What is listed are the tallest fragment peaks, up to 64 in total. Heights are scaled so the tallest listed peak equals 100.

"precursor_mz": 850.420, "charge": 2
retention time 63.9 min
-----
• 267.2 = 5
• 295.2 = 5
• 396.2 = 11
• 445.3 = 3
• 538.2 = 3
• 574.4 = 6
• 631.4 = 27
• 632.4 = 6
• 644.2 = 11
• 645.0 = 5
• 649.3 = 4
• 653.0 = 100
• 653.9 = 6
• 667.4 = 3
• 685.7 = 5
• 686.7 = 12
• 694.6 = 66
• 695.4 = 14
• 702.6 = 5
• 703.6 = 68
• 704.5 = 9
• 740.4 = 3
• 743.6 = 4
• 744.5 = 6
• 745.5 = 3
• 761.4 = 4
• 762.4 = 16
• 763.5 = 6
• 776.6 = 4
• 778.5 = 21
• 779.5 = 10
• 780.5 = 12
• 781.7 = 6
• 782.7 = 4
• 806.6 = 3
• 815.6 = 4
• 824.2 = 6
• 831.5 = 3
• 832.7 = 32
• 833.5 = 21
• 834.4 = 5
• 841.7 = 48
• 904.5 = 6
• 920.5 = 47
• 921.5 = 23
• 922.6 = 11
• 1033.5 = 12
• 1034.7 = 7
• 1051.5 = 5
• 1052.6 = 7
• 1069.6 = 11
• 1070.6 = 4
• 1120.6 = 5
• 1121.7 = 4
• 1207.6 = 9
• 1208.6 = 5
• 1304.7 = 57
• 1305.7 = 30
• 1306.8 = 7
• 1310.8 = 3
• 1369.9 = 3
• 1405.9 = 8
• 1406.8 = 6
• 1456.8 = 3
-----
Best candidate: FFTPSSIAAFGENSPK
Estimated probability: 99%
Modifications: none | Monoisotopic mass: 1698.8253 Da | Bond coverage: 11 of 15 | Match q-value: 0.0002 | From protein: L-threonine 3-dehydrogenase (CD630_17920, Q187A2) | Protein positions: 112-127 | Organism: Clostridioides difficile | Precursor neutral mass: 1698.825 Da | Residues whose order the peaks leave open: N13-S14, P15-K16
Peak labels: 653.0 y13 2+, 703.6 y14 2+, 694.6 y14-H2O 2+, 1304.7 y13, 841.7 parent-H2O 2+, 920.5 y9, 1305.7 y13 M+1, 631.4 y6, 921.5 y9 M+1, 778.5 y7, 833.5 b8-H2O, 762.4 b7-H2O, 1033.5 y10, 780.5 b7, 644.2 y13-H2O 2+, 396.2 b3, 1069.6 b10, 779.5 y7 M+1, 1207.6 y12, 1405.9 y14, 1034.7 y10 M+1, 1052.6 b10-NH3, 904.5 b9-H2O, 1406.8 y14 M+1, 574.4 y5, 632.4 y6 M+1, 781.7 b7 M+1, 763.5 b7-H2O M+1, 1051.5 b10-H2O, 1120.6 y11, 834.4 b8-H2O M+1, 267.2 a2, 1208.6 y12 M+1, 295.2 b2, 1070.6 b10 M+1, 1121.7 y11 M+1, 649.3 b6-H2O, 761.4 y7-NH3, 831.5 y8-H2O, 667.4 b6, 1456.8 b14, 445.3 y4

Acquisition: Sampled organism(s): Clostridioides difficile 630. Conditions of this sample: strain: 630Δerm; material: cells; extract: cytosolic protein fraction; medium: brain heart infusion (BHI) complex medium; time: late exponential phase; internal standard: 15N-labelled cells grown on 15N-CDCM. Proteins were cut into peptides with trypsin. Peptides were fragmented with CID and the spectra were recorded on LTQ Orbitrap Velos. Fragments were measured at unit resolution, so match them within 0.5 m/z.